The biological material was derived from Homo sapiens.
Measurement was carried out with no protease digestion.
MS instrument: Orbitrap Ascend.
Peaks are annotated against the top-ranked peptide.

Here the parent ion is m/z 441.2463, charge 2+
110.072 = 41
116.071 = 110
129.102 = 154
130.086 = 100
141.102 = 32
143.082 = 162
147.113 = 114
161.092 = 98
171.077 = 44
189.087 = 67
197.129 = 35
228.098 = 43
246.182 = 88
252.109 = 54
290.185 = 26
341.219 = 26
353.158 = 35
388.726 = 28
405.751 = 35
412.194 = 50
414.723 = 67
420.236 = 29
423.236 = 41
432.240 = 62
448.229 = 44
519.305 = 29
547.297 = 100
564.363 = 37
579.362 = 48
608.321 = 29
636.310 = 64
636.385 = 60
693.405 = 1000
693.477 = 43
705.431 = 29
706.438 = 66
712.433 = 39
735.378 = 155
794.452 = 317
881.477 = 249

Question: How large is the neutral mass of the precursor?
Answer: 880.478 Da, found by subtracting 1.00728 from the m/z and multiplying the difference by 2.

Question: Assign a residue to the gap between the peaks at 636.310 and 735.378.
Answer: Subtraction gives 99.068, which matches the residue mass of valine (V) (99.068).

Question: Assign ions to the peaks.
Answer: y1 +K at 147.113, y2 +V at 246.182, y5 +HPV at 579.362, y5^2 at 290.185, y6 +G at 636.385, y7 +G at 693.405, y8 +T at 794.452, b2 +ST at 189.087, b7 at 636.310, b8 +V at 735.378, y1-H2O at 129.102, y1-NH3 at 130.086, y8-H2O^2 at 388.726, b2-H2O at 171.077, b3-H2O at 228.098, a2 at 161.092, precursor-H2O^2 at 432.240, internal PV at 197.129, internal GGH at 252.109, internal TGGH at 353.158, immonium H at 110.072

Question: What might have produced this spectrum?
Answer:
- STGGHPVVK	very high

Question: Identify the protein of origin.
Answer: Nuclear factor of activated T-cells, cytoplasmic 3 (NFATC3, Q12968), residues 459 to 467.

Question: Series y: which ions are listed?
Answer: y1, y2, y5, y6, y7 and y8.

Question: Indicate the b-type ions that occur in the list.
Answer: b2, b7 and b8.